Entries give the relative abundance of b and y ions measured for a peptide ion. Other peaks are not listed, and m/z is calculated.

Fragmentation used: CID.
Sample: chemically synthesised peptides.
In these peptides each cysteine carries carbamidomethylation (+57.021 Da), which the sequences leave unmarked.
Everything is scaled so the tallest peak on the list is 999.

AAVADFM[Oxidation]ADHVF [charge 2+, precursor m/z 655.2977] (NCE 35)
242.150 223 "b3";
265.155 59 "y2";
313.187 153 "b4";
368.160 12 "y6^2";
402.214 235 "y3";
428.214 200 "b5";
441.694 35 "y7^2";
499.208 47 "y8^2";
517.241 200 "y4";
523.224 388 "b10^2";
534.726 141 "y9^2";
572.758 976 "b11^2";
575.282 317 "b6";
584.261 999 "y10^2";
588.278 447 "y5";
619.779 165 "y11^2";
722.318 235 "b7";
735.313 341 "y6";
793.355 153 "b8";
882.381 458 "y7";
908.382 282 "b9";
997.408 799 "y8";
1045.441 270 "b10";
1068.446 999 "y9";
1144.509 200 "b11";
1167.514 106 "y10"

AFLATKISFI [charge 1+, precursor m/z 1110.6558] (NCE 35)
332.197 20 "b3";
403.234 40 "b4";
504.282 70 "b5";
607.381 90 "y5";
632.377 150 "b6";
708.429 90 "y6";
745.461 899 "b7";
779.466 80 "y7";
832.493 460 "b8";
892.550 80 "y8";
979.561 999 "b9"

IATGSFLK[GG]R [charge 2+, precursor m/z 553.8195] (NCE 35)
175.119 50 "y1";
185.128 60 "b2";
286.176 50 "b3";
343.198 20 "b4";
382.724 40 "y5^2";
411.235 30 "y6^2";
417.257 160 "y2";
430.230 30 "b5";
461.759 999 "y7^2";
466.764 20 "b8^2";
497.277 240 "y8^2";
530.341 210 "y3";
577.298 30 "b6";
677.409 210 "y4";
690.382 30 "b7";
764.441 150 "y5";
821.463 210 "y6";
922.510 270 "y7";
932.520 80 "b8";
993.548 30 "y8"

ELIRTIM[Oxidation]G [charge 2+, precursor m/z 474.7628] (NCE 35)
223.075 999 "y2";
243.134 100 "b2";
336.159 67 "y3";
353.699 33 "y6^2";
356.218 33 "b3";
437.206 566 "y4";
593.308 266 "y5";
706.392 200 "y6";
726.451 233 "b6"

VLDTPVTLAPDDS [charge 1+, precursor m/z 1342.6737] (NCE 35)
433.157 40 "y4";
504.194 30 "y5";
625.356 50 "b6";
718.325 80 "y7";
726.403 50 "b7";
839.487 410 "b8";
910.524 999 "b9";
914.447 180 "y9";
1007.577 20 "b10";
1015.494 60 "y10";
1122.604 30 "b11";
1237.631 400 "b12"

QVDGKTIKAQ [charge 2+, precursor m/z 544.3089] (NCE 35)
218.114 360 "y2";
228.134 180 "b2";
280.674 60 "y5^2";
315.166 40 "b6^2";
343.161 220 "b3";
344.721 100 "y6^2";
346.208 340 "y3";
373.232 639 "y7^2";
400.183 100 "b4";
430.745 519 "y8^2";
435.756 260 "b8^2";
459.293 320 "y4";
471.274 659 "b9^2";
480.280 460 "y9^2";
528.278 200 "b5";
560.340 759 "y5";
629.325 80 "b6";
688.435 120 "y6";
742.409 559 "b7";
745.457 659 "y7";
860.484 999 "y8";
870.504 200 "b8";
941.541 579 "b9";
959.552 80 "y9"

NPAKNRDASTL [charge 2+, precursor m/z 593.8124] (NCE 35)
212.103 190 "b2";
233.150 143 "y2";
283.140 190 "b3";
391.219 24 "y4";
398.707 143 "b7^2";
411.235 71 "b4";
434.225 95 "b8^2";
452.746 214 "y8^2";
477.741 214 "b9^2";
488.265 428 "y9^2";
525.278 48 "b5";
528.265 523 "b10^2";
536.791 999 "y10^2";
662.347 95 "y6";
681.379 71 "b6";
776.390 833 "y7";
796.406 285 "b7";
867.443 71 "b8";
904.485 595 "y8";
954.475 71 "b9";
975.522 166 "y9"

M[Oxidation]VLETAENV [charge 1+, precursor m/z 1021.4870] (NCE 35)
360.195 130 "b3";
361.172 30 "y3";
432.209 20 "y4";
489.238 270 "b4";
533.257 190 "y5";
590.285 310 "b5";
661.323 639 "b6";
662.299 270 "y6";
775.383 360 "y7";
790.365 999 "b7";
874.452 20 "y8";
904.408 959 "b8"

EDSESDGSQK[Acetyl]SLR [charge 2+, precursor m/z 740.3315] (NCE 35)
245.077 20 "b2";
288.203 140 "y2";
332.109 40 "b3";
375.235 829 "y3";
461.151 90 "b4";
466.743 10 "y8^2";
510.259 100 "y9^2";
545.341 709 "y4";
548.183 60 "b5";
574.781 50 "y10^2";
618.297 370 "y11^2";
663.210 200 "b6";
673.399 500 "y5";
675.810 60 "y12^2";
720.232 50 "b7";
760.431 350 "y6";
807.264 80 "b8";
817.453 969 "y7";
932.480 769 "y8";
935.322 110 "b9";
1019.512 999 "y9";
1105.428 240 "b10";
1148.554 110 "y10";
1192.460 60 "b11";
1235.586 60 "y11";
1305.544 110 "b12"

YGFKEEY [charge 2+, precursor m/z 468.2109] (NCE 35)
182.081 529 "y1";
221.092 280 "b2";
311.124 20 "y2";
358.169 20 "y5^2";
368.160 120 "b3";
377.674 130 "b6^2";
386.679 40 "y6^2";
440.166 80 "y3";
496.255 30 "b4";
568.261 220 "y4";
625.298 90 "b5";
715.330 579 "y5";
754.341 999 "b6";
772.351 460 "y6"

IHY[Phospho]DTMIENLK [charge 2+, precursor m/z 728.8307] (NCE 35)
251.150 220 "b2";
260.197 100 "y2";
355.631 100 "b5^2";
374.240 70 "y3";
421.151 10 "b6^2";
424.731 50 "y7^2";
477.693 40 "b7^2";
482.244 50 "y8^2";
494.180 200 "b3";
503.282 420 "y4";
542.214 90 "b8^2";
599.236 410 "b9^2";
603.759 100 "y9^2";
609.207 210 "b4";
616.366 380 "y5";
655.778 210 "b10^2";
672.289 999 "y10^2";
747.407 110 "y6";
841.295 210 "b6";
848.455 200 "y7";
954.379 230 "b7";
963.482 180 "y8";
1083.422 190 "b8";
1197.465 180 "b9";
1206.511 899 "y9";
1310.549 150 "b10"

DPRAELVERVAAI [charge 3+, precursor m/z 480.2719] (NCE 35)
203.139 230 "y2";
274.176 20 "y3";
329.698 10 "y6^2";
341.680 50 "b6^2";
373.245 30 "y4";
379.232 60 "y7^2";
391.214 200 "b7^2";
435.774 20 "y8^2";
455.735 50 "b8^2";
529.346 40 "y5";
533.786 90 "b9^2";
569.268 20 "b5";
583.320 90 "b10^2";
618.838 999 "b11^2";
654.357 929 "b12^2";
658.388 160 "y6";
682.352 80 "b6";
757.457 30 "y7"

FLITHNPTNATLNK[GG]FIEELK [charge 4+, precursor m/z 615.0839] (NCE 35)
260.197 10 "y2";
261.160 60 "b2";
462.751 20 "b8^2";
510.790 20 "y7^2";
518.282 20 "y4";
519.772 10 "b9^2";
555.291 10 "b10^2";
577.981 20 "y14^3";
631.366 20 "y5";
662.356 40 "b12^2";
674.877 20 "y10^2";
690.365 10 "b17^3";
695.364 120 "y17^3";
710.396 20 "y11^2";
733.059 999 "y18^3";
767.417 90 "y12^2";
770.753 80 "y19^3";
778.435 30 "y6";
866.467 20 "y14^2";
923.489 10 "y15^2"

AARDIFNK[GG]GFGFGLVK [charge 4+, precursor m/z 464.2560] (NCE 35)
143.081 10 "b2";
147.113 20 "y1";
207.608 20 "b4^2";
208.647 40 "y4^2";
246.181 70 "y2";
264.150 40 "b5^2";
282.181 140 "y5^2";
299.183 20 "b3";
310.692 100 "y6^2";
337.685 220 "b6^2";
344.186 40 "b8^3";
359.265 70 "y3";
363.193 80 "b9^3";
384.226 80 "y7^2";
394.706 90 "b7^2";
412.737 260 "y8^2";
414.210 100 "b4";
416.287 639 "y4";
431.223 130 "b11^3";
443.243 130 "y11^3";
480.246 170 "b12^3";
499.253 50 "b13^3";
515.775 160 "b8^2";
527.294 200 "b5";
533.806 290 "y9^2";
536.948 50 "b14^3";
544.286 80 "b9^2";
563.355 140 "y5";
569.970 20 "b15^3";
571.314 90 "y14^3";
590.827 999 "y10^2";
594.993 100 "y15^3";
617.820 140 "b10^2";
620.377 360 "y6";
646.331 270 "b11^2";
664.362 220 "y11^2";
674.362 90 "b6";
719.865 110 "b12^2";
720.904 40 "y12^2";
748.376 70 "b13^2";
767.445 40 "y7";
788.405 30 "b7";
804.918 60 "b14^2";
824.466 50 "y8"